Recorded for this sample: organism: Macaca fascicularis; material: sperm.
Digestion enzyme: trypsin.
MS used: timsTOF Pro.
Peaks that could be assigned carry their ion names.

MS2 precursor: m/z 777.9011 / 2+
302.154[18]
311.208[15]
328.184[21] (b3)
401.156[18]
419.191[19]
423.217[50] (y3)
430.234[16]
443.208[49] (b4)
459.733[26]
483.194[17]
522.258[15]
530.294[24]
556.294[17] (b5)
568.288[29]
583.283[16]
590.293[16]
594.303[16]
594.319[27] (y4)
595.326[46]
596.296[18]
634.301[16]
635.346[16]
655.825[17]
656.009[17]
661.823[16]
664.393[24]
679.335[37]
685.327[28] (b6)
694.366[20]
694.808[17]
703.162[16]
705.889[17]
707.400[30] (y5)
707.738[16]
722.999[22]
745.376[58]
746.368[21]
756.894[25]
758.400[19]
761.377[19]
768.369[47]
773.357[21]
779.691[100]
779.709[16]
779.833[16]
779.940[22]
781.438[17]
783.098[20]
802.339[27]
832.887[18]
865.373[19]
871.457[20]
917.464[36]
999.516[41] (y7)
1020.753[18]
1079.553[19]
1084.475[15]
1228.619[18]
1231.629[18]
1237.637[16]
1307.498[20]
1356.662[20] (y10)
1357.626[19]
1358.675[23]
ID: VVEDIEYLK(carb)FEK (prob. 0.90)
PTMs: carbamylation on K9
Elemental formula: C72H111N15O23
Precursor error: -6.5 ppm
Backbone bonds with an ion: 8 of 11
Observed mass: 1553.788 Da